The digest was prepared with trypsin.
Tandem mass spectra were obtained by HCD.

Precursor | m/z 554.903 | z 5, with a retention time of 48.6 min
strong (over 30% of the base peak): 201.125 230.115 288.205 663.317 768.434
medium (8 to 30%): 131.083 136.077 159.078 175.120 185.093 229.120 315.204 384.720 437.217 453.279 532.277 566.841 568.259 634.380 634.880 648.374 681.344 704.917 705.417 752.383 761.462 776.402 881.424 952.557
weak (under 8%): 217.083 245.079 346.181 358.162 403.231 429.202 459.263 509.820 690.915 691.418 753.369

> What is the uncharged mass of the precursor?
The value is 2769.479 Da, the product of (m/z − 1.00728) and 5.

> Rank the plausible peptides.
1. RRKPAPAQLNYLLTDEQIMEDLR: 0.99

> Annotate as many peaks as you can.
175.120 (y1), 288.205 (y2), 403.231 (y3), 532.277 (y4), 663.317 (y5), 776.402 (y6), 453.279 (b8++), 509.820 (b9++), 566.841 (b10++), 648.374 (b11++), 704.917 (b12++), 761.462 (b13++), 358.162 (EDL internal), 136.077 (imm. Y), 705.417 (b12++ M+1)

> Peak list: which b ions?
b8, b9, b10, b11, b12 and b13.

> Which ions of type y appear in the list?
y1, y2, y3, y4, y5 and y6.

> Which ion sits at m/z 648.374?
The ion b11++ accounts for m/z 648.374: the first 11 residues (RRKPAPAQLNY), charge 2+.